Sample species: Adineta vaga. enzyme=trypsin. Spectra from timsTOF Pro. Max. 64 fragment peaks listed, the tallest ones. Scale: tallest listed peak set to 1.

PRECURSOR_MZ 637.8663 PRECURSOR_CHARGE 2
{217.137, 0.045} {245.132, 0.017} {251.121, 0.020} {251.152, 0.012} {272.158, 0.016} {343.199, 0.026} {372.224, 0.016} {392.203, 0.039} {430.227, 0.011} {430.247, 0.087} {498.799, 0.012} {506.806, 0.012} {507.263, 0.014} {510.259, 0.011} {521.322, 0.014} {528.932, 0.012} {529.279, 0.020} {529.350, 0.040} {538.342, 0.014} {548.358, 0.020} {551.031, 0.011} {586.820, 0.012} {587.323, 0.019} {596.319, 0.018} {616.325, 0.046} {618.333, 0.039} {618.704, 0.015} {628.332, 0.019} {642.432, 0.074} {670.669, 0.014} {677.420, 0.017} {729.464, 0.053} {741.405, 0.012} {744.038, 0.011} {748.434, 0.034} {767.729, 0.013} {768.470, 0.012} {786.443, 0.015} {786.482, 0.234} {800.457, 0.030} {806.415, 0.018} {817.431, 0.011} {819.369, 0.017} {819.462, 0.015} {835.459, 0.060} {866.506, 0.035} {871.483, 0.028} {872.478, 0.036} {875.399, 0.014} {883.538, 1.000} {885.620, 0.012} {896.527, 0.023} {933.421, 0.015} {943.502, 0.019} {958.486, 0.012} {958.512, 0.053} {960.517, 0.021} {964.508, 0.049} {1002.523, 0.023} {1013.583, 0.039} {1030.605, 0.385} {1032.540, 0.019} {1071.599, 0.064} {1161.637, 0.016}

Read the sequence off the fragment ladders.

Since the precursor at m/z 637.8663 has charge 2+, its neutral mass is 1273.718 Da.

The y series goes from the C-terminus, and its starting value is water plus a proton (19.018):
y 529.350: +510.332 = a gap (residues unknown)
y 642.432: +113.082 = L/I
y 729.464: +87.032 = S
y 786.482: +57.018 = G
y 883.538: +97.056 = P
y 1030.605: +147.067 = F
y 1161.637: +131.032 = M
Spacing between the final y ion and MH+: 113.09 = L/I

b series from the N-terminal end, starting value H+ (1.007):
b2 245.132: +244.125 = maybe F + P, or L/I + M; order not shown
b3 392.203: +147.071 = F

Putting the steps together: LMFPGSL[510.332 Da]. This is not a full sequence. Any L could be I.

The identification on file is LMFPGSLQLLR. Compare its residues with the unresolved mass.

- QLLR: calculated 510.328, observed 510.332
Whole peptide: calculated 1273.722 Da, measured 1273.718.

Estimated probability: 95%
Marked peaks: 217.137: a2 | 245.132: b2 | 392.203: b3 | 506.806: y9-H2O^2 | 529.350: y4 | 642.432: y5 | 729.464: y6 | 768.470: y7-H2O | 786.482: y7 | 866.506: y8-NH3 | 883.538: y8 | 1013.583: y9-NH3 | 1030.605: y9 | 1161.637: y10